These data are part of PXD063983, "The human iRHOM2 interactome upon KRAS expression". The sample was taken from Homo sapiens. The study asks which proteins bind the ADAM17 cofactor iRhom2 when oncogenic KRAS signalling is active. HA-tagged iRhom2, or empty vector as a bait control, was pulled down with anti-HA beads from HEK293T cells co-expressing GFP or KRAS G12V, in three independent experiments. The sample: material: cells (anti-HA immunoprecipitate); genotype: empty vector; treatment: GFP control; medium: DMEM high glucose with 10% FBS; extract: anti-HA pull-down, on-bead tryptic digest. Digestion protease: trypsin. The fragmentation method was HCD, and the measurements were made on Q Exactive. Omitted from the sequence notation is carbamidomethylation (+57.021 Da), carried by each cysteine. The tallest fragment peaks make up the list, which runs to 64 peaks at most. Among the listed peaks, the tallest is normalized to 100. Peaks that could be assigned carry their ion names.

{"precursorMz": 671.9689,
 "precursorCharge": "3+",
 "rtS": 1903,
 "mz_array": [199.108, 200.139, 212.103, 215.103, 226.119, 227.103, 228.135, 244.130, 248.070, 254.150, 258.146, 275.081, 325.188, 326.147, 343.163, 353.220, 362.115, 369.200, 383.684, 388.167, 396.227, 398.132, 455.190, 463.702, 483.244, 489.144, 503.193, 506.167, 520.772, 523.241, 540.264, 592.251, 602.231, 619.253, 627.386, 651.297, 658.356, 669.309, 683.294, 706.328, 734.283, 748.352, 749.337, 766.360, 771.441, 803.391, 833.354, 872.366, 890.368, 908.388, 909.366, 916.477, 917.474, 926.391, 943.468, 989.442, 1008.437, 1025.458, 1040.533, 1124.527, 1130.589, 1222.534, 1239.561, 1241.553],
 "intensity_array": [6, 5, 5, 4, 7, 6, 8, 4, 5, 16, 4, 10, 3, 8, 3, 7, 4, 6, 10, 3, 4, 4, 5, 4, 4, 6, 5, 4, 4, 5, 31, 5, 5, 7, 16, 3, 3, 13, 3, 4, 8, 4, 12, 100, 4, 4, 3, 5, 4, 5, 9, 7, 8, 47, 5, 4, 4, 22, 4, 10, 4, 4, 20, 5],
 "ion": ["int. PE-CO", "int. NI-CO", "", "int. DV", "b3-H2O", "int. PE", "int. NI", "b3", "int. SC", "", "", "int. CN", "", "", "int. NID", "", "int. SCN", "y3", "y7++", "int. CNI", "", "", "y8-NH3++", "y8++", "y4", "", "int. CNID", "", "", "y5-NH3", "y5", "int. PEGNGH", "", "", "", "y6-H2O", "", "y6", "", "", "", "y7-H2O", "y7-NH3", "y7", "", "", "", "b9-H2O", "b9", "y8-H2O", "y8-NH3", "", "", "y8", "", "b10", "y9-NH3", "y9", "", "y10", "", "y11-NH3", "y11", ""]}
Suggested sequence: GVSGSCNIDVVCPEGNGHR [0.99]
Modified residues: only the fixed ones
Chemical formula: C79H128N28O30S2
Calculated monoisotopic mass: 2012.8793 Da
Mass error: +2.8 ppm
Intensity explained: 73%
Bond coverage: 10 of 18
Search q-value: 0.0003
Protein match: Lysyl endopeptidase (Q7M135)
Position in protein: 1-19